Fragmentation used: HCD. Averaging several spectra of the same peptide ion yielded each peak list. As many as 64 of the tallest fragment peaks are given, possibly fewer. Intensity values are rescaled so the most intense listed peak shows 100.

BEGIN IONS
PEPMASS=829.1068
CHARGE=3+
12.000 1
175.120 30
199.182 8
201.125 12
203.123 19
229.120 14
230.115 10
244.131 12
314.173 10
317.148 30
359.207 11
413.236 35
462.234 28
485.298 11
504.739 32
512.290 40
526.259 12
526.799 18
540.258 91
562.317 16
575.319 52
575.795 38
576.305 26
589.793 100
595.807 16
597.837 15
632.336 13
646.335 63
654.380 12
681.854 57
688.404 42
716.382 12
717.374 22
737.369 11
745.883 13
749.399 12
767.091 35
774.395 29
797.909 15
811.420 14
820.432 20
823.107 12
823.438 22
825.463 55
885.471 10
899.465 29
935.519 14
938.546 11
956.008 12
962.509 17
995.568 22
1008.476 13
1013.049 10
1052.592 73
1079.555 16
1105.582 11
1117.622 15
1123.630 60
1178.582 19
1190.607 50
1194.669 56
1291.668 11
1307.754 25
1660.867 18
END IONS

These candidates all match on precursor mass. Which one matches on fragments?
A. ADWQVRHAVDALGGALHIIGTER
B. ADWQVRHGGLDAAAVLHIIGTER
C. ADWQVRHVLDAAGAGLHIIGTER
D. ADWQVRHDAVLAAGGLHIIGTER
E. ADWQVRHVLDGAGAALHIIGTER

D, which is ADWQVRHDAVLAAGGLHIIGTER. Per candidate, the matched b and y ions number 18 for A, 11 for B, 21 for C, 30 for D and 12 for E.

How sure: 0.99
Assignments: y1 at 175.12, y7²⁺ at 413.24, y4 at 462.23, b8²⁺ at 504.74, y10²⁺ at 526.80, b9²⁺ at 540.26, y11²⁺ at 562.32, y5 at 575.32, b10²⁺ at 589.79, y12²⁺ at 597.84, b11²⁺ at 646.34, y13²⁺ at 654.38, b12²⁺ at 681.85, y6 at 688.40, b13²⁺ at 717.37, b14-NH3²⁺ at 737.37, b14²⁺ at 745.88, y21³⁺ at 767.09, b15²⁺ at 774.40, precursor-H2O³⁺ at 823.11, precursor-NH3³⁺ at 823.44, y7 at 825.46, b17²⁺ at 899.47, y8 at 938.55, b18²⁺ at 956.01, y9 at 995.57, b8 at 1008.48, y10 at 1052.59, y11 at 1123.63, b10 at 1178.58, y12 at 1194.67, b11 at 1291.67, y13 at 1307.75, b16 at 1660.87